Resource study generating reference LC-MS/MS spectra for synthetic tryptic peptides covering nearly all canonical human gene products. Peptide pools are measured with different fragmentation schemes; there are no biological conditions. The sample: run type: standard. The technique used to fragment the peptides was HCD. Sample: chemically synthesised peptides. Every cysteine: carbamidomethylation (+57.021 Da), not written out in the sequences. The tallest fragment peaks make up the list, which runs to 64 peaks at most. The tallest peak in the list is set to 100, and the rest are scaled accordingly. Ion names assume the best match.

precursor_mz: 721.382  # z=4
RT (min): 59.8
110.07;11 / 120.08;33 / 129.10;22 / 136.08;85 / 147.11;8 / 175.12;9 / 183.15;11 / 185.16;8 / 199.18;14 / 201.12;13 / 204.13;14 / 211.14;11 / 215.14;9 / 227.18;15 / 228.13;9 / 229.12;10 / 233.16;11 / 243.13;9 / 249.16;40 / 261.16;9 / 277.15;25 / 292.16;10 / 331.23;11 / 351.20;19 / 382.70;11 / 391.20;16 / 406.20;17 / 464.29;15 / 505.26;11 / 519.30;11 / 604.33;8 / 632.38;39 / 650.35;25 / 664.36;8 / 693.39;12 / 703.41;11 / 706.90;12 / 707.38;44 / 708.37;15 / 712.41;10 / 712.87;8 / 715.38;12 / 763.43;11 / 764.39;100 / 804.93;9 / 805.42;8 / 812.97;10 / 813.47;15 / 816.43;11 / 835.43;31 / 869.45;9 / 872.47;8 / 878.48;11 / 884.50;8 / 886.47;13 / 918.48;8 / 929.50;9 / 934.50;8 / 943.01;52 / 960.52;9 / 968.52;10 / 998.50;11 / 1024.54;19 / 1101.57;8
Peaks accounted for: [(110.07, "imm. H"), (120.08, "imm. F"), (129.10, "y1-H2O"), (136.08, "imm. Y"), (147.11, "y1"), (201.12, "int LS"), (204.13, "y2"), (215.14, "int TL"), (229.12, "int EV"), (233.16, "int LF-CO"), (243.13, "int EL"), (249.16, "a2"), (261.16, "int LF"), (277.15, "b2"), (351.20, "y3"), (382.70, "y8(2+)"), (406.20, "b3"), (464.29, "y4"), (505.26, "b4"), (604.33, "b5"), (650.35, "y6"), (706.90, "b12(2+)"), (707.38, "y7"), (715.38, "b6-H2O"), (763.43, "b13(2+)"), (764.39, "y8"), (812.97, "b14(2+)"), (813.47, "b14(2+) M+1"), (816.43, "b7-H2O"), (835.43, "y9"), (869.45, "y24(3+)"), (878.48, "b15(2+)"), (929.50, "b8-H2O"), (934.50, "b16-NH3(2+)"), (943.01, "b16(2+)"), (968.52, "y18(2+)"), (998.50, "y10"), (1024.54, "b17(2+)")]
Rank 1: LYEVVETLSKLHLVMEYAGGGELFGK [0.99]
Modifications: none; Calculated mass: 2881.4936 Da; Explained intensity: 72%; Cleavages seen: 18 of 25; Measured neutral mass: 2881.499 Da